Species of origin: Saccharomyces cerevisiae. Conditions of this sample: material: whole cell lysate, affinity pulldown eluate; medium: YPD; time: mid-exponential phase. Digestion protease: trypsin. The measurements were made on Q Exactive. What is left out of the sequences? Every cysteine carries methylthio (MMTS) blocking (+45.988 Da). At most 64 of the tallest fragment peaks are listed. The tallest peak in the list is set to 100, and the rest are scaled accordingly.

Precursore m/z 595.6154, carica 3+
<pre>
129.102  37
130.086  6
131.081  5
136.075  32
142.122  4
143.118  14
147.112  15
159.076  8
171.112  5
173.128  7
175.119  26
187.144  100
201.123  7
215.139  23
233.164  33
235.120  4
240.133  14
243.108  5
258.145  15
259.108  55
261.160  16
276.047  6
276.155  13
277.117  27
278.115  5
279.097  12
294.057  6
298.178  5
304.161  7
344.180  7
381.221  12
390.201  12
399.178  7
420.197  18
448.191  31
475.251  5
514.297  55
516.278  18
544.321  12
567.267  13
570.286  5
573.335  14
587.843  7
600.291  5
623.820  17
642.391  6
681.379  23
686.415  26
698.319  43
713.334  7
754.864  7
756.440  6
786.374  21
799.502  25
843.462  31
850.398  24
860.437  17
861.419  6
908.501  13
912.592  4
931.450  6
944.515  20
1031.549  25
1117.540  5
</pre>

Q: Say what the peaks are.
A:
mz,ion
175.119,y1 +R
304.161,y2 +E
514.297,y4 +PI
642.391,y5 +K
756.440,y6 +N
843.462,y7 +S
944.515,y8 +T
1031.549,y9 +S
516.278,y9 2+
623.820,y12 2+ +GSA
698.319,y13 2+ +C
754.864,y14 2+ +L
277.117,b2 +[+42.0106]-SF
390.201,b3 +L
259.108,b2-H2O
276.047,int CGS-H2O
294.057,int CGS

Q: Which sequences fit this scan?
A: [+42.0106]-SFLCGSASTSNKPIER
Chance of being right: 0.99

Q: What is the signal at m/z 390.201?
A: m/z 390.201 is assigned as b3, that is, the first 3 residues (SFL), charge 1+.

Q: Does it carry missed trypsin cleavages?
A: Count: 0.